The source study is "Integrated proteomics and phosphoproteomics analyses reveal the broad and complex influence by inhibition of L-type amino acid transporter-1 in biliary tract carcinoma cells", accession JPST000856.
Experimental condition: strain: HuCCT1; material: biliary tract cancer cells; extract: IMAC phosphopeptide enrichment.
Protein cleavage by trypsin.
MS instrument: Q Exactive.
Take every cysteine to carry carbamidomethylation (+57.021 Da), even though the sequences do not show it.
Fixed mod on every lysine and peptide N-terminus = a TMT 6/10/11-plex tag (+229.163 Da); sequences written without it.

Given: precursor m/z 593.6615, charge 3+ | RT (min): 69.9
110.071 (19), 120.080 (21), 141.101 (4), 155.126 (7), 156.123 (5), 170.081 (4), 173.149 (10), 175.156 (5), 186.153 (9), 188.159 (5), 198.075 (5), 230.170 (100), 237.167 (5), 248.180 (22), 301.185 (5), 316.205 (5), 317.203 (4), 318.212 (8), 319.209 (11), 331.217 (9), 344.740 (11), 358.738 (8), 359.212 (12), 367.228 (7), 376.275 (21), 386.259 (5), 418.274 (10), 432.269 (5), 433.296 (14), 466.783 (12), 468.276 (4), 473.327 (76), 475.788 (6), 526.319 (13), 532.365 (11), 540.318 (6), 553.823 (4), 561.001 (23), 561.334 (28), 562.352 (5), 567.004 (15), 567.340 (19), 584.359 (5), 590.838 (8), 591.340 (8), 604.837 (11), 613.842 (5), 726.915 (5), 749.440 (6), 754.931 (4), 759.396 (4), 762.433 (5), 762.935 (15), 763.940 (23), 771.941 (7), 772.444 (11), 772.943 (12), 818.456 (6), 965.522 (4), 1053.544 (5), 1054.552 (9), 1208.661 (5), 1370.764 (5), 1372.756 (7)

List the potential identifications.
EKFS(+79.97)FEPK
Posterior probability: 0.99

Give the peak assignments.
{"230.170": "whole tag", "473.327": "y2", "561.334": "precursor-H3PO4^3+ M+1", "561.001": "precursor-H3PO4^3+", "120.080": "immonium F", "376.275": "y1", "359.212": "b1", "466.783": "b4-H3PO4^2+", "604.837": "b6-H3PO4^2+", "331.217": "a1", "358.738": "b2^2+", "749.440": "y4", "818.456": "y5-H3PO4", "540.318": "b5-H3PO4^2+", "237.167": "y2^2+", "584.359": "y3-H2O", "432.269": "b3^2+", "1208.661": "b6-H3PO4", "965.522": "y6-H3PO4"}

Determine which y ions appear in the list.
y1, y2 and y4.

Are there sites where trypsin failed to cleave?
The count is 1, after K2.